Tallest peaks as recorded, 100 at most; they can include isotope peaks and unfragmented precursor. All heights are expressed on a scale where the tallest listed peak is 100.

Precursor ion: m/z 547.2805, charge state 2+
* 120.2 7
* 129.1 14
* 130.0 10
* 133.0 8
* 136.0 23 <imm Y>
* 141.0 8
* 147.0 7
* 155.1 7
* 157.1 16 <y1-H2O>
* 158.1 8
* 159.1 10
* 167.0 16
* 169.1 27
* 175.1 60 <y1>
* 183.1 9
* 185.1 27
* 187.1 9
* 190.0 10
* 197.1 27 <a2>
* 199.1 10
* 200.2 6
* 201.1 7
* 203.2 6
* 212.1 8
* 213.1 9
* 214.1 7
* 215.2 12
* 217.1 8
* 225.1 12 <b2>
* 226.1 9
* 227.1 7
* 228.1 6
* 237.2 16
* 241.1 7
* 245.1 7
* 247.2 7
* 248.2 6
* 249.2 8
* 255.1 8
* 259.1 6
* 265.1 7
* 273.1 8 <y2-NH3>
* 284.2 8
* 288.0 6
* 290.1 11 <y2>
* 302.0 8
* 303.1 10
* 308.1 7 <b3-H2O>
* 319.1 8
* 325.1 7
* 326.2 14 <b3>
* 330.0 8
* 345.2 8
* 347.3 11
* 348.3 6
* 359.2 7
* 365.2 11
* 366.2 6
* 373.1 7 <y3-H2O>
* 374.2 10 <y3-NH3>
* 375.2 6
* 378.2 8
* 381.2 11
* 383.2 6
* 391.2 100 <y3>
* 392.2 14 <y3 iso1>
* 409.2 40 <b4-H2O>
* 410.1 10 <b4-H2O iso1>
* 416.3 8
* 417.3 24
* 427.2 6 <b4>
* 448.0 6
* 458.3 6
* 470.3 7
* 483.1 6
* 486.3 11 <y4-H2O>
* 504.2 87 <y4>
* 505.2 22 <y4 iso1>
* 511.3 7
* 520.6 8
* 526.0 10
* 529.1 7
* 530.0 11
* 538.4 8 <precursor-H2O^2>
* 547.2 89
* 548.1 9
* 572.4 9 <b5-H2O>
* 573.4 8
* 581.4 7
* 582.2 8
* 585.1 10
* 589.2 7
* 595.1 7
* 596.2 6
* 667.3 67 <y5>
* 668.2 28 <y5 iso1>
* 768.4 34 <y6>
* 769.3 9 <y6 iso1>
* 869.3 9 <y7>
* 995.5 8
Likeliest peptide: (pyro)-QLTTYLTDR, probability 99%
Modifications: cyclisation to pyroglutamate on the N-terminus
Calculated monoisotopic mass: 1092.5451 Da
Precursor mass error: +1.2 ppm
Stretches of unproven order: Q1-L2

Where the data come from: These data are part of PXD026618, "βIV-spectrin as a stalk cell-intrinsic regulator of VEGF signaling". Origin (species): Mus musculus. Cell lysates in-gel digested with trypsin or in-solution digested with sequential TiO2/Fe-NTA phosphopeptide enrichment (n=3 per group); nanoLC-ESI-MS/MS positive mode on Orbitrap Fusion Lumos; Mascot/Scaffold search, Progenesis label-free quantification. MS instrument: Orbitrap Fusion Lumos. Low-resolution MS/MS; allow 0.5 m/z on fragment masses.